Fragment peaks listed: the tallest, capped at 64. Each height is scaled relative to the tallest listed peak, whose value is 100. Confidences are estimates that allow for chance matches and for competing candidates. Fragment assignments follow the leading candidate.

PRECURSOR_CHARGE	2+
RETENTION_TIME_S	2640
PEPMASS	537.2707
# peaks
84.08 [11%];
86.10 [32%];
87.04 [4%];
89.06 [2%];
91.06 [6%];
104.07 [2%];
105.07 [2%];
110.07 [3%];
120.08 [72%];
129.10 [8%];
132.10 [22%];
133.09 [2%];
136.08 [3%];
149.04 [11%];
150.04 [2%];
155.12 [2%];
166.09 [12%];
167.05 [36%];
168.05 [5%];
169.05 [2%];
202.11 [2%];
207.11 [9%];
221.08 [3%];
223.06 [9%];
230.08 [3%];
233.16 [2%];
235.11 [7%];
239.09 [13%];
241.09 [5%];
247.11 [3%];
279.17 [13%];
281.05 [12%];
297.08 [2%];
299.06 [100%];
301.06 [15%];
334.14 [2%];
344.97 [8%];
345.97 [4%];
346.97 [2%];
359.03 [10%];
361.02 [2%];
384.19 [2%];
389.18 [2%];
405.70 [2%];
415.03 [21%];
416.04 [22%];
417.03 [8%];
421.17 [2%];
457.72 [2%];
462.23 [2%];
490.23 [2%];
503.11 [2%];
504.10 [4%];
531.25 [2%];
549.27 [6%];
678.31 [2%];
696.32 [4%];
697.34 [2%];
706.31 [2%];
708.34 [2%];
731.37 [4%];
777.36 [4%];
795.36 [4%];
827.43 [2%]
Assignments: immonium K-NH3 at 84.08, immonium L/I at 86.10, immonium F at 120.08, y(1)+ at 132.10, b(2)+ at 247.11, y(2)+ at 279.17, DFA internal at 334.14, b(7)-H2O++ at 389.18, y(7)-NH3++ at 405.70, DFAS internal at 421.17, KDFA internal at 462.23, b(4)+ at 490.23, b(6)+ at 708.34, b(7)-CH4SO+ at 731.37, b(7)-H2O+ at 777.36, b(7)+ at 795.36, y(7)+ at 827.43
Call: VM(+15.99)KDFASFL, probability 99%
Theoretical neutral mass: 1072.5263 Da
Share of listed intensity explained: 31%
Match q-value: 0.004
From protein: Probable ATP-dependent RNA helicase DDX60-like (DDX60L, Q5H9U9)
Precursor neutral mass: 1072.527 Da
Stretches of unproven order: V1-M2, K3-D4, F5-A6

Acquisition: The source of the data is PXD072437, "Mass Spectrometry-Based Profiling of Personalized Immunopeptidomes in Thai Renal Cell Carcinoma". Derived from Homo sapiens. Tissue pulverised and lysed; HLA class I complexes immunopurified with W6/32 antibody on Protein G; peptides eluted in 10% acetic acid; offline RP-HPLC into 11 pooled fractions; nano LC-MS/MS on Q Exactive, label-free. Sample conditions: material: kidney tumour tissue; clinical group: renal cell carcinoma; extract: HLA class I immunopeptides (W6/32 immunoprecipitation); fraction: 8. No digest: the peptides were measured without adding a protease. The measurements were made on Q Exactive HF.